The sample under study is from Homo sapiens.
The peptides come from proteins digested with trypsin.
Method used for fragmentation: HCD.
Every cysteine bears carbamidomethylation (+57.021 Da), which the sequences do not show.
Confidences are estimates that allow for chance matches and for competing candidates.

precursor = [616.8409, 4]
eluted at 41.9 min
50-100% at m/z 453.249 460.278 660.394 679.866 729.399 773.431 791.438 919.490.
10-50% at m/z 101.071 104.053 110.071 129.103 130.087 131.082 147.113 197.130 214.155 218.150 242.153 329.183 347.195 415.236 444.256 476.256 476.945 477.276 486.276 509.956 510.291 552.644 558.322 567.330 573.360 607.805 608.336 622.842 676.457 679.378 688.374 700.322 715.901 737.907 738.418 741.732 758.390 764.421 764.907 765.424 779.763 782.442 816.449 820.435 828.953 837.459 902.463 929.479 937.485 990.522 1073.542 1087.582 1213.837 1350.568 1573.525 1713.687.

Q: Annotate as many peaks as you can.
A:
ion	m/z
a(1)	101.07
imm(M)	104.05
imm(H)	110.07
y(1)-18	129.10
y(1)-17	130.09
y(1)	147.11
a(2)	214.16
y(2)	218.15
b(2)	242.15
y(3)-18	329.18
y(3)	347.20
y(4)	460.28
b(10)-18(2+)	558.32
b(10)(2+)	567.33
y(5)	573.36
b(11)-17(2+)	622.84
y(6)	660.39
b(12)-18(2+)	679.38
b(12)-17(2+)	679.87
b(12)(2+)	688.37
b(13)-17(2+)	729.40
b(13)(2+)	737.91
y(20)(3+)	741.73
b(14)-18(2+)	764.42
b(14)-17(2+)	764.91
b(14)(2+)	773.43
y(7)	791.44
b(15)-17(2+)	828.95
b(15)(2+)	837.46
y(8)-17	902.46
y(8)	919.49
b(17)-18(2+)	937.49
y(9)	990.52

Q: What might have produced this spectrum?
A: QITARILEAHQNVAQMSLIEAK (99%)

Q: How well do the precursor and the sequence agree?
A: Error +3.1 ppm vs. calculated m/z 616.8390.

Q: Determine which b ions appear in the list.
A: b2, b10, b12, b13, b14 and b15.

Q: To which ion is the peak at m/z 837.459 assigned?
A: The peak at m/z 837.459 is b(15)(2+): the first 15 residues (QITARILEAHQNVAQ), charge 2+.